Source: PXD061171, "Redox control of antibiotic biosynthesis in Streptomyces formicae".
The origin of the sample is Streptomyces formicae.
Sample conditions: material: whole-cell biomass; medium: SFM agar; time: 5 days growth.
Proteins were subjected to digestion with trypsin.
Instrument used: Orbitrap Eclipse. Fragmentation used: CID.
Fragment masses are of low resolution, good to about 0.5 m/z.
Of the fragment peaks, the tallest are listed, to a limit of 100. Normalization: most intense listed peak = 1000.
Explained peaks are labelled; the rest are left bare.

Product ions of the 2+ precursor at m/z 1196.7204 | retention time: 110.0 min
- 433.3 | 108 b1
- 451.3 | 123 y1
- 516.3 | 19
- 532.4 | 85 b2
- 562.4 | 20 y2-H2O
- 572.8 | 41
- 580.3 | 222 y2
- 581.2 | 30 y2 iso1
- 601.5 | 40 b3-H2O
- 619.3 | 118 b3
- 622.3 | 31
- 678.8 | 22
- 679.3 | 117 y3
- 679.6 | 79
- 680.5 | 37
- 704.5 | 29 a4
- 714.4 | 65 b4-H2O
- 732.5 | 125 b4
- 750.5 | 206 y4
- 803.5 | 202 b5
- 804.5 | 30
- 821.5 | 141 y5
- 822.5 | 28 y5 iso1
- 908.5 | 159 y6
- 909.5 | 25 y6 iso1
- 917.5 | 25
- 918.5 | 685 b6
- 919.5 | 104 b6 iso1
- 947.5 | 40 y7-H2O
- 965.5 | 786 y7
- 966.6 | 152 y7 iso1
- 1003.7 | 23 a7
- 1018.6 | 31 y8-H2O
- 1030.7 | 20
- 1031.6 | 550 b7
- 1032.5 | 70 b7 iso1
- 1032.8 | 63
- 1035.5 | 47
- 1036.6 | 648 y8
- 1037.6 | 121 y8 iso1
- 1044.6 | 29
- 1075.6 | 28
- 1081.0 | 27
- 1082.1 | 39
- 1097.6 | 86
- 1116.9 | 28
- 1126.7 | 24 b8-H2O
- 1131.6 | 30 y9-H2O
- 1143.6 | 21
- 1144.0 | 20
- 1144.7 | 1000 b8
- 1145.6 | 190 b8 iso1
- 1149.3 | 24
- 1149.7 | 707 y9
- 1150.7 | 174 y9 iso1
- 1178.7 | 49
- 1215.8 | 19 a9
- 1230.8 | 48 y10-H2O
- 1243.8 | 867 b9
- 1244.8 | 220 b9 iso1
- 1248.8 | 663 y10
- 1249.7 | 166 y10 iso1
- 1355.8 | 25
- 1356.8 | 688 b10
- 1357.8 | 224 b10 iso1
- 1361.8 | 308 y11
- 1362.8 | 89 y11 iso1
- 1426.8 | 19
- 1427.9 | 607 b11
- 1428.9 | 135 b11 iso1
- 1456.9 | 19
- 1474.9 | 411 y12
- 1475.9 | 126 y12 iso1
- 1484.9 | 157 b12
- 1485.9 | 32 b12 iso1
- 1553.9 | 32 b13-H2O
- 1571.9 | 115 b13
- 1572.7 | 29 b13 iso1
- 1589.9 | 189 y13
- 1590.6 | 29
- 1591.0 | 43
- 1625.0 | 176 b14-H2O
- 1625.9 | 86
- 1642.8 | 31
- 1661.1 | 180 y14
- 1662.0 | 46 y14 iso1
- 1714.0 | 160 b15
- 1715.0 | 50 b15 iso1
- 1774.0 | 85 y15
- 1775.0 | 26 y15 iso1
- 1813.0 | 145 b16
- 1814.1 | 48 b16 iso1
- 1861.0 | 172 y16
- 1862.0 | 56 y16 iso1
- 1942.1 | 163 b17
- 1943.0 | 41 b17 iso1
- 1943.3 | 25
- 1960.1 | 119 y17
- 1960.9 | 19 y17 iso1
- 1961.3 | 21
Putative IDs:
1. [TMTpro]-QVSLADLIVLAGSAAVEK[TMTpro] 99%
PTMs: a TMTpro tag on the N-terminus and a TMTpro tag on K18 | Chemical formula: C95[13C]14H188N22[15N]4O32 | Precursor error: +1.2 ppm | Matched intensity: 93% | Cleavages seen: 17 of 17 | From protein: Catalase-peroxidase (katG, A0A291Q0V3) | Taxon: Streptomyces formicae | Measured neutral mass: 2391.426 Da